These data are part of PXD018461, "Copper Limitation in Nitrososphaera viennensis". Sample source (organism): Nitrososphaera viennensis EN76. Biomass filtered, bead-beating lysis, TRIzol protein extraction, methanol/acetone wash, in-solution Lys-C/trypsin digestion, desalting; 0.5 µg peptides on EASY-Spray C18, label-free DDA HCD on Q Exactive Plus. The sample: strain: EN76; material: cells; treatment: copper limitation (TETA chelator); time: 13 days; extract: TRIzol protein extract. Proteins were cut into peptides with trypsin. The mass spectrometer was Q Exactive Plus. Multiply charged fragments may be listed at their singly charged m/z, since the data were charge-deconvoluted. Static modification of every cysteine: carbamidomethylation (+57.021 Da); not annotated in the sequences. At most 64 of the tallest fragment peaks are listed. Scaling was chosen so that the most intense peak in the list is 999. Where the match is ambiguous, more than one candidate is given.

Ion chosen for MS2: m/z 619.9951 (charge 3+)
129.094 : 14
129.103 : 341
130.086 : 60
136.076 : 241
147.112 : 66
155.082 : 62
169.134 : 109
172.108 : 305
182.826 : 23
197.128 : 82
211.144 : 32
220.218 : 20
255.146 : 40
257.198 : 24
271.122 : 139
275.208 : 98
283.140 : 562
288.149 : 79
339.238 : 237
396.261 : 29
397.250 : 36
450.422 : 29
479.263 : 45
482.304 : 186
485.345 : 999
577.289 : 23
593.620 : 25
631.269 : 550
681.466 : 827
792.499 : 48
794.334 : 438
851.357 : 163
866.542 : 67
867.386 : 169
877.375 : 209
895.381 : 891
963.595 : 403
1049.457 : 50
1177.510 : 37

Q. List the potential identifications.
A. MRPMDYTPGQPVPLKK (confidence 0.99)

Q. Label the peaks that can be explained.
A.
m/z 147.112: y1
m/z 275.208: y2
m/z 485.345: y4
m/z 681.466: y6
m/z 866.542: y8
m/z 963.595: y9
m/z 482.304: y9++
m/z 288.149: b2
m/z 631.269: b5
m/z 794.334: b6
m/z 895.381: b7
m/z 1049.457: b9
m/z 1177.510: b10
m/z 129.103: y1-H2O
m/z 130.086: y1-NH3
m/z 257.198: y2-H2O
m/z 792.499: y7-NH3
m/z 271.122: b2-NH3
m/z 877.375: b7-H2O
m/z 867.386: a7
m/z 155.082: internal PG
m/z 169.134: internal PV-CO
m/z 197.128: internal PV
m/z 211.144: internal PL
m/z 283.140: internal PGQ
m/z 339.238: internal PLK
m/z 479.263: internal PGQPV
m/z 136.076: imm. Y

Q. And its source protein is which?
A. 4Fe-4S ferredoxin iron-sulfur binding domain protein (NVIE_020610, A0A060HLF0), residues 71 to 86.

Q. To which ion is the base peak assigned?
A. That's y4 at m/z 485.345, in other words the last 4 residues (PLKK), charge 1+.

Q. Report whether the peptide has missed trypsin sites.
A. The missed-cleavage count is 1, with no cut after K15.